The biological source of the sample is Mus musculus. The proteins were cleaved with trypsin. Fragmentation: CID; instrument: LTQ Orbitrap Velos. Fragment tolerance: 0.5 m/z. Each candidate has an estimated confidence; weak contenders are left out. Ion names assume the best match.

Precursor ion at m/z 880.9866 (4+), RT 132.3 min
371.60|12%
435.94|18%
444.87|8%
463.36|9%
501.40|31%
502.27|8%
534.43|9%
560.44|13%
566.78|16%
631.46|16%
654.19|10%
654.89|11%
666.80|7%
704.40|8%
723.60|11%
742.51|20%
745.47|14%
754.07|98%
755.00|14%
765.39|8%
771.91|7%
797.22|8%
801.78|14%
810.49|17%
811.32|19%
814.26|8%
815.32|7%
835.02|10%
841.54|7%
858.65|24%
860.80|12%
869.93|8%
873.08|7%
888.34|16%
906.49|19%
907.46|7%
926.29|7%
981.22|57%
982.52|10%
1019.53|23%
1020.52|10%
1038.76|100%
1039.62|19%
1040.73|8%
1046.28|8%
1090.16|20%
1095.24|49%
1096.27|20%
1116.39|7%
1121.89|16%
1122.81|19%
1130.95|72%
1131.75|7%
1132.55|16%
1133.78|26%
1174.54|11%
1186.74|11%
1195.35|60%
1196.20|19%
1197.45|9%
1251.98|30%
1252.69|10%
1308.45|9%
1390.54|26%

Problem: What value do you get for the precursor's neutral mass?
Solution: 3519.917 Da, calculated as (m/z − 1.00728) × 4.

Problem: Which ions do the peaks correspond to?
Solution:
- 560.44: b(4)
- 666.80: b(12)^2+
- 704.40: b(6)
- 742.51: y(4)
- 754.07: y(11)^2+ or y(17)^3+
- 771.91: b(14)-H2O^2+
- 797.22: y(18)^3+
- 810.49: y(12)^2+
- 835.02: y(19)^3+
- 888.34: b(8)-H2O
- 906.49: b(8)
- 907.46: b(8) isotope
- 981.22: y(14)^2+
- 1019.53: b(9)
- 1020.52: b(9) isotope
- 1038.76: y(15)^2+
- 1095.24: y(16)^2+
- 1116.39: b(27)^3+
- 1130.95: y(17)^2+
- 1132.55: b(10)
- 1195.35: y(18)^2+
- 1251.98: y(19)^2+
- 1308.45: y(20)^2+
- 1390.54: b(24)^2+

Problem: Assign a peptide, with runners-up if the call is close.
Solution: (+229.16)-DGSASGTTLLEALDC(+125.05)ILPPTRPTDK(+229.16)PLR
Reliability: confident
Alternatives: none in contention